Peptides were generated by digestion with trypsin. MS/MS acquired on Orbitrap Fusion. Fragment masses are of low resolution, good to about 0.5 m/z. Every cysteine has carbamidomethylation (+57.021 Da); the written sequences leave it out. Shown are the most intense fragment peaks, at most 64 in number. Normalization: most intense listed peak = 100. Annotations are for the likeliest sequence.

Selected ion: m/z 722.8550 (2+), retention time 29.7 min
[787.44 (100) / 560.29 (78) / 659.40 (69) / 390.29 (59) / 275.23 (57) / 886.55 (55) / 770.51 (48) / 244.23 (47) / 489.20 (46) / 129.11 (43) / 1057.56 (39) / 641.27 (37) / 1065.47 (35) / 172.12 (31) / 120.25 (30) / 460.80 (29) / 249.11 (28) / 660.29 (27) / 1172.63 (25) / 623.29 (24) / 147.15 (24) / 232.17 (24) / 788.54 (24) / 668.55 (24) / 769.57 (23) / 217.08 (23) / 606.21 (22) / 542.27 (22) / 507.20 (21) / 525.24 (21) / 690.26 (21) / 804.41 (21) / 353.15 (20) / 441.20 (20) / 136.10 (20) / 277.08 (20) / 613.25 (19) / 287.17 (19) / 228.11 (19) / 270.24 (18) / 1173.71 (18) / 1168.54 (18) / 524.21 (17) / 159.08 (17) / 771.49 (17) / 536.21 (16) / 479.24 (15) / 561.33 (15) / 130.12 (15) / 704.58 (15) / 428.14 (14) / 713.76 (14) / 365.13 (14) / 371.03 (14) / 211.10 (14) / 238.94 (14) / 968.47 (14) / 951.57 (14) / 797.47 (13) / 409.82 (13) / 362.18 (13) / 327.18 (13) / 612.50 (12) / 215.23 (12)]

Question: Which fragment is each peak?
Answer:
| m/z | ion |
|---|---|
| 787.44 | y_8 |
| 560.29 | y_6 |
| 659.40 | y_7 |
| 390.29 | y_4 |
| 275.23 | y_3 |
| 886.55 | y_9 |
| 489.20 | y_5 |
| 129.11 | y_1-H2O |
| 1057.56 | y_11 |
| 641.27 | b_7-NH3 |
| 172.12 | b_2 |
| 660.29 | y_7 isotope |
| 1172.63 | y_12 |
| 147.15 | y_1 |
| 788.54 | y_8 isotope |
| 542.27 | b_6-NH3 or y_6-H2O |
| 1173.71 | y_12 isotope |
| 561.33 | y_6 isotope |
| 428.14 | b_5-NH3 |
| 713.76 | prec-H2O++ |

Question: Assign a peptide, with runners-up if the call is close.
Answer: NGTDGNVQVAVDGAK, probability 99%

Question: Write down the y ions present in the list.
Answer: y1, y3, y4, y5, y6, y7, y8, y9, y11 and y12.

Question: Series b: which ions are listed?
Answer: b2.

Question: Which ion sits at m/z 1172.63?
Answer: m/z 1172.63, ion y_12, the last 12 residues (DGNVQVAVDGAK), charge 1+.